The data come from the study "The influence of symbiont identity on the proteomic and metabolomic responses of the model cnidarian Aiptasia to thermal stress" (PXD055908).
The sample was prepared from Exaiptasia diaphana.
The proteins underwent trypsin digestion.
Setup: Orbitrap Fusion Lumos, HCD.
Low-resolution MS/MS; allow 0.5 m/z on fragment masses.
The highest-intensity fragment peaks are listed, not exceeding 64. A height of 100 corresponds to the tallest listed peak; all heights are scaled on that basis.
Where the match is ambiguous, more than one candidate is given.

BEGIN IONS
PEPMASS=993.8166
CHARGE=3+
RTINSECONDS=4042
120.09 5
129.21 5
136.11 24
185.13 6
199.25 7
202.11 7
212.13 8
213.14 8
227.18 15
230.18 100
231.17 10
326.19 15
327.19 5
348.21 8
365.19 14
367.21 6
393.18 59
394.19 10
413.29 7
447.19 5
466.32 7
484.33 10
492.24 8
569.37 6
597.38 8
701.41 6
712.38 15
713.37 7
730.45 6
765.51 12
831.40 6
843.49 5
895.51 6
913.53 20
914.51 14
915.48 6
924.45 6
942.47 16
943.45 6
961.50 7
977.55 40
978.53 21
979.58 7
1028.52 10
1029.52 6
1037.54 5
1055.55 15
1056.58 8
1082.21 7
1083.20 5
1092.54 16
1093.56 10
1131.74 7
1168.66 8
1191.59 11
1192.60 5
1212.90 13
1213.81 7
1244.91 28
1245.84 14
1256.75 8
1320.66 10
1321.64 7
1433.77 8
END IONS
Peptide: DNYVPEVSALDTELIEVDPDTKEM(ox)LK (confidence 90%)
Chemical formula: C129H207N29O49S | Monoisotopic mass: 2978.4318 Da | Precursor mass error: -1.3 ppm | Matched intensity: 53% | Backbone bonds with an ion: 10 of 25 | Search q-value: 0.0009 | Residues the ladder does not order: D1-N2, P5-E6, S8-I15, P19-D20, T21-K26
Marked peaks: 765.51: y(6), 977.55: y(8), 1092.54: y(9), 1191.59: y(10), 1320.66: y(11), 1082.21: y(19)(2+), 1131.74: y(20)(2+), 1244.91: y(22)(2+), 230.18: b(2), 393.18: b(3), 492.24: b(4), 129.21: y(1)-H2O, 212.13: b(2)-H2O, 202.11: a(2), 365.19: a(3), 136.11: Y immonium, 394.19: b(3) 13C, 978.53: y(8) 13C, 1093.56: y(9) 13C, 1192.60: y(10) 13C, 1321.64: y(11) 13C